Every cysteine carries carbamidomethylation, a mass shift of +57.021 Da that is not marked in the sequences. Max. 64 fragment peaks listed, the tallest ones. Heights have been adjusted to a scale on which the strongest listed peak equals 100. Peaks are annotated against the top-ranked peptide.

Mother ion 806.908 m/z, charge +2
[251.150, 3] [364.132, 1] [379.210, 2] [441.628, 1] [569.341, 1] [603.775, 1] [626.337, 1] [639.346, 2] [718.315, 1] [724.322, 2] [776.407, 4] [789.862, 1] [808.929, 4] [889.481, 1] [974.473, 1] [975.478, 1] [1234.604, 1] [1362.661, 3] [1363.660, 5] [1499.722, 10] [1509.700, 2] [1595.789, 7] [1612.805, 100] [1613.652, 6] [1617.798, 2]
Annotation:
m/z 639.35: y5
m/z 776.41: y6 +H
m/z 889.48: y7 +L
m/z 1234.60: y10 +ESE
m/z 1362.66: y11 +Q
m/z 1499.72: y12 +H
m/z 251.15: b2 +IH
m/z 379.21: b3 +Q
m/z 724.32: b6 +ESE
m/z 974.47: b8 +LH
m/z 603.78: b10-H2O^2
m/z 1612.81: prec
m/z 975.48: b8 isotope
ID: IHQESELHSYLTR
ID confidence: 0.99
Modified residues: none
Elemental formula: C70H109N21O23
Monoisotopic mass: 1611.8005 Da
From protein: E3 ubiquitin-protein ligase CHIP (Stub1, Q9WUD1)
Protein positions: 156-168
Order not shown by the fragments: E4-E6, S9-R13

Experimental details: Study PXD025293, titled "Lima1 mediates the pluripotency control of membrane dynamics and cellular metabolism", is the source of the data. Sample organism: Mus musculus. Recorded for this sample: treatment: proximity-dependent biotinylation of Lima1 interactors; extract: anti-biotin antibody enrichment of biotinylated peptides. Proteins were subjected to digestion with trypsin. Note that the instrument was timsTOF Pro. Fragment peaks have been charge-reduced to 1+ wherever their charge could be determined.